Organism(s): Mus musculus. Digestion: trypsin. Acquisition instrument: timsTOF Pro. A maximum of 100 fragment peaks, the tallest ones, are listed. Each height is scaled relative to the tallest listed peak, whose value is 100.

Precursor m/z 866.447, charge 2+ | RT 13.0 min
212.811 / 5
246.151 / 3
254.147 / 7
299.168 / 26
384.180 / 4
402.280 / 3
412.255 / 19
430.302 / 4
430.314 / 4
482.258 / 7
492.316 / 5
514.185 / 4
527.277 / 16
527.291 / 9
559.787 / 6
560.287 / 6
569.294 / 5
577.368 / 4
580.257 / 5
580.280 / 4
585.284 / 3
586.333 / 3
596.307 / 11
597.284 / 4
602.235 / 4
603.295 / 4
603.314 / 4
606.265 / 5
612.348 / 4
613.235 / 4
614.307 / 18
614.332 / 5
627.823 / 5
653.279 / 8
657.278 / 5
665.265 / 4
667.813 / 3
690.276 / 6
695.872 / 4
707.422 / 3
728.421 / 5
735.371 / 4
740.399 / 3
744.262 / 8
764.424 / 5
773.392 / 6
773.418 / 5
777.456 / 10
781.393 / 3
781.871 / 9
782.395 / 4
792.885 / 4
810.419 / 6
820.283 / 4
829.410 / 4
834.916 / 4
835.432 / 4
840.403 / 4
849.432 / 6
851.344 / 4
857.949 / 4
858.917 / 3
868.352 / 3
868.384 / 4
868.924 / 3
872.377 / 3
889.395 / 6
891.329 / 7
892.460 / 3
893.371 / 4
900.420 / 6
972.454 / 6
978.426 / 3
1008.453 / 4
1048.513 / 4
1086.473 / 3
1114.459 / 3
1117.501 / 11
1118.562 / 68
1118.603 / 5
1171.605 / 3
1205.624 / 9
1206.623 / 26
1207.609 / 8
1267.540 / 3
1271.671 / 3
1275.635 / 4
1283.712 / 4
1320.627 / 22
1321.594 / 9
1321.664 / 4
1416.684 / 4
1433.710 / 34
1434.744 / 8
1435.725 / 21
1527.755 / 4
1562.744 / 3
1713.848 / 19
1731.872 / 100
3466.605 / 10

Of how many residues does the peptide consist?
Residues: 15.

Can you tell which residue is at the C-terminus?
K, lysine.

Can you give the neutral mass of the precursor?
Mass (neutral) 1730.879 Da, computed as (m/z − 1.00728) × 2.

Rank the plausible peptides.
(cam)-LQLDSPEDAEFIVAK (good)

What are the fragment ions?
b2 299.168
b3 412.255
y4 430.302
b4 527.277
y10²⁺ 559.787
y10²⁺ 13C 560.287
y5 577.368
b5-H2O 596.307
b5-NH3 597.284
y11²⁺ 603.314
b5 614.307
y7 777.456
y14²⁺ 781.393
b7 840.403
y8 892.460
b9-H2O 1008.453
y10 1118.562
y11 1205.624
y12 1320.627
y13-NH3 1416.684
y13 1433.710
prec 1731.872

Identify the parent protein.
26S proteasome non-ATPase regulatory subunit 3 (Psmd3, P14685), residues 422 to 436.

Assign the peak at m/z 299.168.
The signal at m/z 299.168 corresponds to b2, namely the first 2 residues (LQ), charge 1+.